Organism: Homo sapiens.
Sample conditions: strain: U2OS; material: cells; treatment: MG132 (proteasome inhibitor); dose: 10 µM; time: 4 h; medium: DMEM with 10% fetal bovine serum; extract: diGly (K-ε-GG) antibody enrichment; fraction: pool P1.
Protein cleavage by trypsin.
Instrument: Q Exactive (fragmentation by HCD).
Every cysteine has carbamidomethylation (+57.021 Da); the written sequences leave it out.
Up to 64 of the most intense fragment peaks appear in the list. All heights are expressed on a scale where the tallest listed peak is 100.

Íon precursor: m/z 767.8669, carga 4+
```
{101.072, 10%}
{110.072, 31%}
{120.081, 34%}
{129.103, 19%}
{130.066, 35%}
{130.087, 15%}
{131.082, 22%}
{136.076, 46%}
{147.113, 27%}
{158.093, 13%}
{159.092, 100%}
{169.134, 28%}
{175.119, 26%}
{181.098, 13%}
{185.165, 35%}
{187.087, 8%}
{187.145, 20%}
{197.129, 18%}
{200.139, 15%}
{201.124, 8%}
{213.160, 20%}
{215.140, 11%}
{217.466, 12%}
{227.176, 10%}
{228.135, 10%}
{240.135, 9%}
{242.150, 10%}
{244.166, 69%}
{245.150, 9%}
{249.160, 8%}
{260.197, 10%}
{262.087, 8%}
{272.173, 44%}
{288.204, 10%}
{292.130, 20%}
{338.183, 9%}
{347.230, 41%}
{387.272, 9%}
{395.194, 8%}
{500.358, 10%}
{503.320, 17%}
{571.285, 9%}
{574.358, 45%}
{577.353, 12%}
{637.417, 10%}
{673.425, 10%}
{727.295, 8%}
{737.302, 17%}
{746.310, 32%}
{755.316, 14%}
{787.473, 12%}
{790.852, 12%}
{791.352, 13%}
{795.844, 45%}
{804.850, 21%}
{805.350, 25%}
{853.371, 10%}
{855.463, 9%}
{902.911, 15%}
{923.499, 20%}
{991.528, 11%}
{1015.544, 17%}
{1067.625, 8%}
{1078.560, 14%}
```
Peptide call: SCHGWVLGEHGDSSVPVWSGM(ox)NVAGVSLK
Reliability: confident
Theoretical neutral mass: 3067.4280 Da | Mass error: +3.4 ppm | Share of listed intensity explained: 43% | Bond coverage: 14 of 28 | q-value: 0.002 | Protein: L-lactate dehydrogenase A chain (LDHA, P00338) | Protein positions: 184-212 | Observed mass: 3067.438 Da | Termini: one end was not made by the enzyme | Residues whose order the peaks leave open: S1-V6, L7-S14, G20-M21, G25-V26
Peak labels:
110.072 → imm H
129.103 → y1-H2O
130.087 → y1-NH3
147.113 → y1
159.092 → imm W
215.140 → y4-NH3²⁺
228.135 → int(VAG)
260.197 → y2
347.230 → y3
503.320 → y5
574.358 → y6
673.425 → y7
727.295 → b6
746.310 → b14-H2O²⁺
755.316 → b14²⁺
787.473 → y8
795.844 → b15-H2O²⁺
804.850 → b15²⁺
805.350 → b15²⁺ isotope
853.371 → b16²⁺
902.911 → b17²⁺
991.528 → y10
1078.560 → y11